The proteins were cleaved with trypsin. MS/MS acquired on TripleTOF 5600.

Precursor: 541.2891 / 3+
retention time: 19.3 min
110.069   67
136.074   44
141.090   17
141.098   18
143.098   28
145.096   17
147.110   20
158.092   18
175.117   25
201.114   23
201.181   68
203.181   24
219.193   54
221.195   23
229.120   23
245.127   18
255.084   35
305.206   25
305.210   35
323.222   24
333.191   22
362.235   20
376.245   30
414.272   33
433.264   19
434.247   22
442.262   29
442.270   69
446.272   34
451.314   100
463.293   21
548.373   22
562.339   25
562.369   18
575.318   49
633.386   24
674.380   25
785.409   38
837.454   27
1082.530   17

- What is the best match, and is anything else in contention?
  [iTRAQ8plex]-HVEDYVELASR
Match confidence: confident, 99%

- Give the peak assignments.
  110.069 = imm H, 136.074 = imm Y, 158.092 = y1-17, 175.117 = y1, 245.127 = y2-17, 333.191 = y3, 414.272 = a1, 442.270 = b1, 446.272 = y4, 575.318 = y5, 674.380 = y6, 785.409 = b4, 837.454 = y7

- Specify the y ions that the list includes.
  y1, y3, y4, y5, y6 and y7.

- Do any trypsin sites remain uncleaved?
  None were missed.

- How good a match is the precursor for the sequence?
  Calculated m/z: 541.2878; error: +2.5 ppm.